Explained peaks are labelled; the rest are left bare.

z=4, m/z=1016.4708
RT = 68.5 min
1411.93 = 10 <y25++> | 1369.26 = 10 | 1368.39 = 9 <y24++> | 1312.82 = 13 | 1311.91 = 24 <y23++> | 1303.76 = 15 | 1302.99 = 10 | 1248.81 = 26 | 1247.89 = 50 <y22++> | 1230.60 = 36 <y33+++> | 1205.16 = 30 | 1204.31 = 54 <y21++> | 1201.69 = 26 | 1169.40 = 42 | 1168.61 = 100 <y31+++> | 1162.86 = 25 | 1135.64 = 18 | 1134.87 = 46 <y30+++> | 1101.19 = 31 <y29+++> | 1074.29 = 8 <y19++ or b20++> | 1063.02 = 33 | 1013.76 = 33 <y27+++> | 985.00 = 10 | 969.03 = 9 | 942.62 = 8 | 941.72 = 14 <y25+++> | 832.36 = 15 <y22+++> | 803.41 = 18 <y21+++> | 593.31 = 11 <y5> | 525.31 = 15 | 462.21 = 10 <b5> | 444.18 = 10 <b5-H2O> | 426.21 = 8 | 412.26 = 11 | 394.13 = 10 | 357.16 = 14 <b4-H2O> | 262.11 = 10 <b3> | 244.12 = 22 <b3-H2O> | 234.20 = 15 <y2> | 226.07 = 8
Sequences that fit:
1. SSSLSVTTDFSESLQSPYTESKEVNGIHEESNPFDSK (prob. 90%)
Modified residues: none
Elemental formula: C173H264N44O69
Precursor error: +1.0 ppm
Bonds covered: 14 of 36
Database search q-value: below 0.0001
From protein: LIM domain only 7 (Lmo7, A0AAQ4VMW3)
Position in protein: 1141-1177
Observed mass: 4061.854 Da
Stretches of unproven order: D9-F10, S11-E12, P17-N32, P33-D35, S36-K37

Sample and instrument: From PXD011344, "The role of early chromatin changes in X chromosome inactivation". The sample was taken from Mus musculus. Experimental condition: strain: TX1072 female embryonic stem cell line or derived clone; material: embryonic stem cell nuclear extract; extract: anti-FLAG immunoprecipitation, on-bead digest. Digestion: trypsin. Tandem mass spectra were obtained on Orbitrap Fusion by means of HCD fragmentation. Fragments were measured at unit resolution, so match them within 0.5 m/z.